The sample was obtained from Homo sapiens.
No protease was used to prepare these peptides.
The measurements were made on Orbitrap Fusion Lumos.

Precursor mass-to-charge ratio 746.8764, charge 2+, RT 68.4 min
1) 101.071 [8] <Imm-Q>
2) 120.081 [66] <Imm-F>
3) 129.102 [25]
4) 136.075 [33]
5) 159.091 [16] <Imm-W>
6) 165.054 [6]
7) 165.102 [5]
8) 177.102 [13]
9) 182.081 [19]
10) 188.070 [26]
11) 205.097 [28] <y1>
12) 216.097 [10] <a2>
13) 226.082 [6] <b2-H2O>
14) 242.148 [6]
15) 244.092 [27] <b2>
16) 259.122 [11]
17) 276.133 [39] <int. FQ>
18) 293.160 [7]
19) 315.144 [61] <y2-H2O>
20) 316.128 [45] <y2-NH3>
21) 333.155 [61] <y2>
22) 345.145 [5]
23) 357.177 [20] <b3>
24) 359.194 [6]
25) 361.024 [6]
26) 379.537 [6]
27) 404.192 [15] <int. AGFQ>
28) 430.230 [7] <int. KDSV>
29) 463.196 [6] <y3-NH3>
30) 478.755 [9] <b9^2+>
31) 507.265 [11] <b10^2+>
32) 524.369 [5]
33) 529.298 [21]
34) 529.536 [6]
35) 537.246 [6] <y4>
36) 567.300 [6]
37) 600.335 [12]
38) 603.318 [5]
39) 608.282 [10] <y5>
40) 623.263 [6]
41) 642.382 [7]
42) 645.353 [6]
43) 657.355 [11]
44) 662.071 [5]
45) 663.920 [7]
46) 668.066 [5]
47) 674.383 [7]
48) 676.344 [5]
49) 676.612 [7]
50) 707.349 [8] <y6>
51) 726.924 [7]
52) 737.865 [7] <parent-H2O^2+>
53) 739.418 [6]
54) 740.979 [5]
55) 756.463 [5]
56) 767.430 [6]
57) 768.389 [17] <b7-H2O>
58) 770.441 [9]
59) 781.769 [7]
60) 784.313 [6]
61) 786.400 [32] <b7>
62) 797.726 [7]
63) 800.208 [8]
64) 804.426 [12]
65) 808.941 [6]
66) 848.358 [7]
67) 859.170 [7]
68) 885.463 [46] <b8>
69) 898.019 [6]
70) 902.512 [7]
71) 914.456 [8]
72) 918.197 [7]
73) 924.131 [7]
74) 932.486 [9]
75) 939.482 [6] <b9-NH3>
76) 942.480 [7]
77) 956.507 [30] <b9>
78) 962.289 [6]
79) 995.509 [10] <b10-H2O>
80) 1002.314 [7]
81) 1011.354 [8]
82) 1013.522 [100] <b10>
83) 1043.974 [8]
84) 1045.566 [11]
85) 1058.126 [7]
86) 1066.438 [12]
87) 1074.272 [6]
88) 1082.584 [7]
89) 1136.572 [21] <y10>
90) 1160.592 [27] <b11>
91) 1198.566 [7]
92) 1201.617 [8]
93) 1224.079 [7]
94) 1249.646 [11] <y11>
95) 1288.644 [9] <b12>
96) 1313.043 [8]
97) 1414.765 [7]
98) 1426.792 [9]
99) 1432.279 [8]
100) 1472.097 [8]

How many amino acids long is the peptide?
Number of residues: 13.

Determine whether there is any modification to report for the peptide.
No, none to report.

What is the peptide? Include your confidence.
1. NEIKDSVVAGFQW 99%

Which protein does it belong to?
Elongation factor 2 (EEF2, P13639), residues 673 to 685.

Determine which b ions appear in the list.
b2, b3, b7, b8, b9, b10, b11 and b12.